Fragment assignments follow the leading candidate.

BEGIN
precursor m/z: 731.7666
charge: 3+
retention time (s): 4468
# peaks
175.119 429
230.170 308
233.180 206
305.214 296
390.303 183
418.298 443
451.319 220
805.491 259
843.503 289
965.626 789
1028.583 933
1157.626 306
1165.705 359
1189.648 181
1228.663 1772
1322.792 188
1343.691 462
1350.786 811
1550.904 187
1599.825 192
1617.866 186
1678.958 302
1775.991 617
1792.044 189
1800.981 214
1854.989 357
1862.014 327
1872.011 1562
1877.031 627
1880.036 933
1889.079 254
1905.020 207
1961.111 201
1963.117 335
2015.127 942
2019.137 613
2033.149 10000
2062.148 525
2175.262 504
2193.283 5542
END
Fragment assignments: 175.119 -> y1 +R, 843.503 -> y7, 1028.583 -> y9 +GQ, 1157.626 -> y10 +E, 1228.663 -> y11 +A, 1343.691 -> y12 +D, 1775.991 -> y13 +K[+304.2071], 418.298 -> b1 +[+304.2071]-I, 965.626 -> b3 +K[+304.2071]D, 1165.705 -> b5 +AE, 1350.786 -> b7 +GQ, 1550.904 -> b9 +IS, 1678.958 -> b10 +Q, 1792.044 -> b11 +L, 390.303 -> a1, 1322.792 -> a7, 2193.283 -> p, 305.214 -> cleaved tag
Suggested sequence: [+304.2071]-IK[+304.2071]DAEGQISQLLNR
Confidence in the match: confident, 99%
PTMs: a TMTpro tag on the N-terminus and a TMTpro tag on K2; Chemical formula: C83[13C]14H167N23[15N]4O29; Calculated monoisotopic mass: 2192.2774 Da; Error: +0.3 ppm; Share of listed intensity explained: 42%; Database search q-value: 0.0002; Source protein: Protein FAM81A (Fam81a, D4A7T8); Position in protein: 172-185; Organism: Rattus norvegicus; Neutral mass: 2192.278 Da; Residues the ladder does not order: G6-Q7, I8-S9, L12-N13

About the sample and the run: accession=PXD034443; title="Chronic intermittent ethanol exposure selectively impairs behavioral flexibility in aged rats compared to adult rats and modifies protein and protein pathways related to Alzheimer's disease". The sample was prepared from Rattus norvegicus. Sample conditions: material: hippocampus; time: aged (70 weeks old at start); tmt mix: ethanol gavage and water gavage rats; fraction: 11. Digest: trypsin. Tandem mass spectra were obtained on Q Exactive HF.